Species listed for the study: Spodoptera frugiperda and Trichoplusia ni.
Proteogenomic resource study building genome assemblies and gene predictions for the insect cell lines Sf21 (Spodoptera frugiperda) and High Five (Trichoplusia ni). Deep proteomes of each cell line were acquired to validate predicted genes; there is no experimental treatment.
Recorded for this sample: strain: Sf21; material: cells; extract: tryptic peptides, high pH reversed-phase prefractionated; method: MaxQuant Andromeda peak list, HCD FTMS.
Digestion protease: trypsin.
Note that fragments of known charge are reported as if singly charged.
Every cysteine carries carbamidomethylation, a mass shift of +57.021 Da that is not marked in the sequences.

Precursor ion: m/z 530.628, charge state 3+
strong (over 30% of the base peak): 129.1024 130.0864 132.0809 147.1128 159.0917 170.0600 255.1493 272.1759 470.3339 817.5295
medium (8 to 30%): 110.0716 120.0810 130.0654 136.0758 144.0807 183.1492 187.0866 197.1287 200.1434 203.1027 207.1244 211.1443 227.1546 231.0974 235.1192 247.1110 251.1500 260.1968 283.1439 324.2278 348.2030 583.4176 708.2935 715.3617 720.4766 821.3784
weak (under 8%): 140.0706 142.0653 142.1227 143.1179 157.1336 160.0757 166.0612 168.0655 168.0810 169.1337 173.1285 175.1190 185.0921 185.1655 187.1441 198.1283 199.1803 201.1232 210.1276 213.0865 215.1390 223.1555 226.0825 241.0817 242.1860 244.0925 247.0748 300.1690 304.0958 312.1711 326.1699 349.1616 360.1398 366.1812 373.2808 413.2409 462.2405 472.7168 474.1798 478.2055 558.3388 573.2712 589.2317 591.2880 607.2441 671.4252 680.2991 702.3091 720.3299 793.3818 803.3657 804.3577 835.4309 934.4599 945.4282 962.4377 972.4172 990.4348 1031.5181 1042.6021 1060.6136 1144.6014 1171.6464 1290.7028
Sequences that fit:
1. WLTEENPHIPLIK (highly likely)
2. WLTEENPHIPLLK (less likely)
These differ only by I and L, which have the same mass.
Mods: none
Elemental formula: C75H116N18O20
Bond coverage: 9 of 12
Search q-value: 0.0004
Explained peaks (first sequence): 110.0716 -> imm(H), 129.1024 -> y1-H2O, 130.0864 -> y1-NH3, 147.1128 -> y1, 159.0917 -> imm(W), 187.1441 -> y3(2+), 227.1546 -> y4-NH3(2+), 242.1860 -> y2-H2O, 260.1968 -> y2, 272.1759 -> a2, 300.1690 -> b2, 324.2278 -> internal IPL, 348.2030 -> internal PHI, 349.1616 -> internal NPH, 360.1398 -> internal TEE, 373.2808 -> y3, 470.3339 -> y4, 474.1798 -> internal TEEN, 478.2055 -> internal ENPH, 558.3388 -> internal PHIPL, 583.4176 -> y5, 671.4252 -> internal PHIPLI, 720.4766 -> y6, 817.5295 -> y7, 990.4348 -> b8-NH3, 1042.6021 -> y9-H2O, 1060.6136 -> y9, 1171.6464 -> y10-H2O, 1290.7028 -> y11